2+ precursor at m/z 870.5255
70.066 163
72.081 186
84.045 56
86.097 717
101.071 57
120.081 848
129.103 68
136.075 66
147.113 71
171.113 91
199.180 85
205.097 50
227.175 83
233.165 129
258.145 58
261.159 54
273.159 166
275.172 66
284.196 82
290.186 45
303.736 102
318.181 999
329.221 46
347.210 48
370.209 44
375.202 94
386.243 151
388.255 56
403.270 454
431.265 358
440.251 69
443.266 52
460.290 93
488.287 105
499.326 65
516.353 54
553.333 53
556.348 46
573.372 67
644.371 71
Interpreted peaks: {"70.066": "P immonium", "84.045": "Q-NH3 immonium", "86.097": "L/I immonium", "101.071": "Q immonium", "120.081": "F immonium", "129.103": "y1-H2O", "147.113": "y1", "171.113": "b2", "199.180": "int. IL-CO", "205.097": "int. GF", "227.175": "int. IL", "233.165": "int. FI-CO", "258.145": "y2-NH3", "261.159": "int. FI", "275.172": "y2", "284.196": "int. ILG", "290.186": "a3", "318.181": "b3", "370.209": "int. IQQ", "388.255": "y3", "403.270": "a4", "431.265": "b4", "644.371": "y5"}
Candidate sequences:
- LGFILGPTALIQQIQK | 90%
PTMs: none
Calculated mass: 1739.0345 Da
Share of listed intensity explained: 76%
Protein match: Aminotransferase (R53137_KAKDMLNK_00132, A0ABN9YIY2)
Location: 243-258
Taxon: Fructobacillus tropaeoli
Neutral mass: 1739.036 Da

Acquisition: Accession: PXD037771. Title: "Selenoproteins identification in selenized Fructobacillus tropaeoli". Sampled organism(s): Fructobacillus tropaeoli. Experimental condition: strain: CRL 2034; material: cell-free extract; medium: MRSf; time: 24 h growth; extract: size-exclusion chromatography selenium peak fraction, trypsin digest. Peptides were produced with trypsin as the protease. The instrument in this experiment was Q Exactive HF; ions were fragmented by HCD.